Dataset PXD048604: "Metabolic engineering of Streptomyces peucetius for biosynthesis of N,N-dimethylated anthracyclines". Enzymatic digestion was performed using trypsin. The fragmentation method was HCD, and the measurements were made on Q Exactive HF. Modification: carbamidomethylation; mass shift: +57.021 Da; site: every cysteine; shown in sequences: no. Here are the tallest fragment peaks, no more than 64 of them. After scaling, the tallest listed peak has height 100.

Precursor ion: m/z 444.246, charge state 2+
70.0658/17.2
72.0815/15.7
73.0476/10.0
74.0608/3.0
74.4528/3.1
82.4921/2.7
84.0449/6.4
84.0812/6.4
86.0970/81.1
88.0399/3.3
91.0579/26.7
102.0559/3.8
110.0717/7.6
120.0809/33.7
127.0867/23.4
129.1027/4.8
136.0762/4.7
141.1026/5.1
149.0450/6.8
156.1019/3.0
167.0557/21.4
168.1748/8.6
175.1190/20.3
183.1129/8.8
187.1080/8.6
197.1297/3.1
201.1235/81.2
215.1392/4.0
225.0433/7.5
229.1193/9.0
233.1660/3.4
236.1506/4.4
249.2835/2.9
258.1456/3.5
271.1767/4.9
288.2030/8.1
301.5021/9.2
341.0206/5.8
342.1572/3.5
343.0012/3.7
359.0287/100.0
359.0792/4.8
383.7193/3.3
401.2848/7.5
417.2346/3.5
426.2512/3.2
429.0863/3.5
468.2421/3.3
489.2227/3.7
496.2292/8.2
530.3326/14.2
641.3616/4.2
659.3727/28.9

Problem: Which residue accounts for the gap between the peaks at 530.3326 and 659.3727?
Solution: It works out to 129.0401, which fits glutamate (E) (residue mass 129.0426).

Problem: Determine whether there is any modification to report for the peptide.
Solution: Negative.

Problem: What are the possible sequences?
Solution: DLEELLR
Probability: 99%

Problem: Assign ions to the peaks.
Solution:
ion	m/z
imm. E-H2O	84.0449
imm. L/I	86.0970
a1	88.0399
imm. E	102.0559
y1	175.1190
a2	201.1235
b2	229.1193
y2-NH3	271.1767
y2	288.2030
y3	401.2848
y4	530.3326
y5-H2O	641.3616
y5	659.3727

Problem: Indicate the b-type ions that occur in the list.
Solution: b2.